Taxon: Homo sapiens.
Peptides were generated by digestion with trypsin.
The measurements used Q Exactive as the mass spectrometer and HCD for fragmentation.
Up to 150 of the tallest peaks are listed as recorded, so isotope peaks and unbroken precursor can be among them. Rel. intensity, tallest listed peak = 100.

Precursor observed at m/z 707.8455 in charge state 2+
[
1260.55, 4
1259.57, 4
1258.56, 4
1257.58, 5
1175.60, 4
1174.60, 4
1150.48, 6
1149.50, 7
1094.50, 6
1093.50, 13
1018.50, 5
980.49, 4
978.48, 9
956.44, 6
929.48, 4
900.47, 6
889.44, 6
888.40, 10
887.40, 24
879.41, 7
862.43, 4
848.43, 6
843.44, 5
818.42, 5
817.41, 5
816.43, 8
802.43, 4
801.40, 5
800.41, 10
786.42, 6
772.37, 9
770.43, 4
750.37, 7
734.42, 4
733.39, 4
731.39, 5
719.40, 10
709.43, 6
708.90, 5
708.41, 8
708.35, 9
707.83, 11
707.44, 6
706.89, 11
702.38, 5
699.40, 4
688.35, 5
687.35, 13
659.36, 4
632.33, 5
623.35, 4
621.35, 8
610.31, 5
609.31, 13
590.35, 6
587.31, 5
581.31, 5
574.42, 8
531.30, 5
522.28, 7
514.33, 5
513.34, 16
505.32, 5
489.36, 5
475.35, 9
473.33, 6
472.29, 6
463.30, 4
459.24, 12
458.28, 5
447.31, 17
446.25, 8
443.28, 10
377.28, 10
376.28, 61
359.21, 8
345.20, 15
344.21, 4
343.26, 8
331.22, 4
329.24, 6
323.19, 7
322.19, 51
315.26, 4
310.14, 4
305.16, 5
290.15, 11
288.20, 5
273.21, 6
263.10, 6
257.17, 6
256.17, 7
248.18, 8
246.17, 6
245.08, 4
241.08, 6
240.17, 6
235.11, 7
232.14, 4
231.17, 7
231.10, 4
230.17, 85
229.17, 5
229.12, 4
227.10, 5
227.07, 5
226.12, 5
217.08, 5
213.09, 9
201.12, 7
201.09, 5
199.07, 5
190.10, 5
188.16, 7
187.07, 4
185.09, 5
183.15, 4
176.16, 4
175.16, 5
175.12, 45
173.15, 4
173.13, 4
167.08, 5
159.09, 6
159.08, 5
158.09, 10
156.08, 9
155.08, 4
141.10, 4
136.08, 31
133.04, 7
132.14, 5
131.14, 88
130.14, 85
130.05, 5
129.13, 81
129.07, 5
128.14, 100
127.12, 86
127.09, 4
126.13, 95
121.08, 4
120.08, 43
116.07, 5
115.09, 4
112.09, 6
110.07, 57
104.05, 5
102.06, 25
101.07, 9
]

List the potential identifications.
[TMT6plex]-NDFSGEVDFR
Assignment confidence: confident
Not ruled out: none in contention

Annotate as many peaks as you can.
y1 (175.12); y2 (322.19); y8 (956.44); b1 (344.21); b2 (459.24); b5 (750.37); b6 (879.41); b7 (978.48); b8 (1093.50); y1-NH3 (158.09); y2-NH3 (305.16); immonium E (102.06); immonium R-NH3 (112.09); immonium F (120.08); whole tag (230.17); reporter ion (126.13); reporter ion (127.12); reporter ion (128.14); reporter ion (129.13); reporter ion (130.14); reporter ion (131.14); immonium F 13C (121.08); reporter ion 13C (132.14); whole tag 13C (231.17); y2 13C (323.19); b8 13C (1094.50)

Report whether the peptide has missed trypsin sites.
No missed cleavages.